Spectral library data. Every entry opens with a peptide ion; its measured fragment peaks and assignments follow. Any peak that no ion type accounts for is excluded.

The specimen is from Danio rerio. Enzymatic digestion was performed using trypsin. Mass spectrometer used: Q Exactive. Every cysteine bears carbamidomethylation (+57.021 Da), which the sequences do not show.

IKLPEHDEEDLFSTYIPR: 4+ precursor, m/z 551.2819
m/z 548.317 intensiteit 100.0 y4,
m/z 272.171 intensiteit 83.7 y2,
m/z 736.397 intensiteit 70.6 y6,
m/z 385.255 intensiteit 61.0 y3,
m/z 255.144 intensiteit 48.5 y2-NH3,
m/z 649.364 intensiteit 46.9 y5,
m/z 175.118 intensiteit 42.8 y1,
m/z 242.185 intensiteit 24.2 b2,
m/z 1206.559 intensiteit 23.9 b10,
m/z 355.268 intensiteit 15.5 b3,
m/z 603.784 intensiteit 9.9 b10(2+),
m/z 158.092 intensiteit 7.1 y1-NH3,
m/z 1319.647 intensiteit 6.7 b11,
m/z 608.230 intensiteit 6.5 int(PEHDE)
Chance of being right: 0.99